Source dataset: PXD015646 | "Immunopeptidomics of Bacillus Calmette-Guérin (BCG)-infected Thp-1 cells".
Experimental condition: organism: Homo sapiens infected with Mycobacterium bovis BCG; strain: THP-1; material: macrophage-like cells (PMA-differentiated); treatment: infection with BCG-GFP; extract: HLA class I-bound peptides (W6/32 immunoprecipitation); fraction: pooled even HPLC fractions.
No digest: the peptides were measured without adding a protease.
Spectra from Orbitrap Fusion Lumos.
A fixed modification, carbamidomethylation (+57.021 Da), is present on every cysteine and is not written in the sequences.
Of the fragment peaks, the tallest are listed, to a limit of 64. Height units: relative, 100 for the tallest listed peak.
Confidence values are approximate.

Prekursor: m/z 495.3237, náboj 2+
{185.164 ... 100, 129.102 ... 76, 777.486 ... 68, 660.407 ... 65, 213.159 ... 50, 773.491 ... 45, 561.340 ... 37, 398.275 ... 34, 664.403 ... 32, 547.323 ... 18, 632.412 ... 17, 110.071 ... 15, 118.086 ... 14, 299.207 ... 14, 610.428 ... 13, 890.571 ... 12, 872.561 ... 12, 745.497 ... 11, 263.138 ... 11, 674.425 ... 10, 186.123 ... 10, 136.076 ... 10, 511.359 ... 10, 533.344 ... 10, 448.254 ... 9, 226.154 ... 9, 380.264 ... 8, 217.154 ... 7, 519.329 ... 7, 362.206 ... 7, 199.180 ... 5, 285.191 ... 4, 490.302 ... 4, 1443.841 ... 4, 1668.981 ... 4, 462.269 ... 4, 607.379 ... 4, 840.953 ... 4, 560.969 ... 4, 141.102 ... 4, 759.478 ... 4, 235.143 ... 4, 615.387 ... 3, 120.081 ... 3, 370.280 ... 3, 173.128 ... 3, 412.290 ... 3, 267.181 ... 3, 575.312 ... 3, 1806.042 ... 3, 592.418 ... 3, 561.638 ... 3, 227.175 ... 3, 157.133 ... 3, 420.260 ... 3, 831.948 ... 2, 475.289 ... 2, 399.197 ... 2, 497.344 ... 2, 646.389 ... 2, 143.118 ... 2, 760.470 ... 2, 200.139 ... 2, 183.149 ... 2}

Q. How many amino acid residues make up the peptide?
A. The peptide is 9 residues long.

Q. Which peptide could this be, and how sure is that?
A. VLLGKVYVV [0.99]

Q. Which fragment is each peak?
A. y1 at 118.09, immonium Y at 136.08, a2 at 185.16, internal GK at 186.12, internal LL-CO at 199.18, b2 at 213.16, y2 at 217.15, internal LL at 227.18, internal VY-CO at 235.14, internal VY at 263.14, internal GKV at 285.19, internal LGK at 299.21, y3-H2O at 362.21, internal LGKV at 398.28, internal LLGK at 412.29, internal GKVY at 448.25, internal KVYV at 490.30, b5 at 511.36, b6-H2O at 592.42, y5 at 607.38, b6 at 610.43, y6 at 664.40, a7 at 745.50, b7 at 773.49, y7 at 777.49, b8 at 872.56, y8 at 890.57

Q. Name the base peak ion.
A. You are looking at a2 at m/z 185.164, which corresponds to the first 2 residues (VL), charge 1+, minus CO.